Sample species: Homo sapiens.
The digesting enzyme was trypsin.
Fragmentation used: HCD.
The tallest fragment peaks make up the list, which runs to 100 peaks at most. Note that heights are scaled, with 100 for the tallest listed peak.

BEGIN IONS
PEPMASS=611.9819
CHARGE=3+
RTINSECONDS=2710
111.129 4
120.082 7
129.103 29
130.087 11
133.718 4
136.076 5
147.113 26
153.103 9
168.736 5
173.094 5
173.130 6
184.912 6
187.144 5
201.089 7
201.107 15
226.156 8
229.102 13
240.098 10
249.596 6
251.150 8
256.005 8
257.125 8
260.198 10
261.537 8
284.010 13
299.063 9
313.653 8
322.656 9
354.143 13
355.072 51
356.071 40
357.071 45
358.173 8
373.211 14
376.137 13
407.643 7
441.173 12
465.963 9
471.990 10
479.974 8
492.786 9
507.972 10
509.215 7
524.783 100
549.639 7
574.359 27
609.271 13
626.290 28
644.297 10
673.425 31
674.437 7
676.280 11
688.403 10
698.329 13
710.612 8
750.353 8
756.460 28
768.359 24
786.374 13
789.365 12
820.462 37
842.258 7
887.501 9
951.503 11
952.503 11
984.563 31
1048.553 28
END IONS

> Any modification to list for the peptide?
Yes, the peptide bears oxidation on M11.

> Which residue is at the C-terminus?
Lysine (K).

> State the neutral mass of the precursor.
The expression (m/z − 1.00728) × 3 evaluates to 1832.924 Da.

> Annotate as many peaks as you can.
y1 +K at 147.113, y2 +L at 260.198, y3++ +I at 187.144, y5 +SN at 574.359, y6 +V at 673.425, y7 +M(ox) at 820.462, y8 +M at 951.503, y9 +P at 1048.553, y9++ at 524.783, b2 +QQ at 257.125, b6 at 644.297, b8 +AA at 786.374, y1-H2O at 129.103, y1-NH3 at 130.087, y7-CH4SO at 756.460, y8-CH4SO at 887.501, y9-CH4SO at 984.563, y9-CH4SO++ at 492.786, b2-NH3 at 240.098, b3-NH3 at 354.143, b4-NH3 at 441.173, b6-H2O at 626.290, b8-H2O at 768.359, int. PM-CO at 201.107, int. PM at 229.102, int. PMM(ox) at 376.137, int. PMM(ox)VSN at 676.280, y8 isotope at 952.503

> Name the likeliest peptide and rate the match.
QQNSSVAAPMM(ox)VSNILK (highly likely, 95%)

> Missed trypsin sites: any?
None were missed.

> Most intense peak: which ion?
Ion y9++ is the peak at m/z 524.783: the last 9 residues (PMMVSNILK), charge 2+.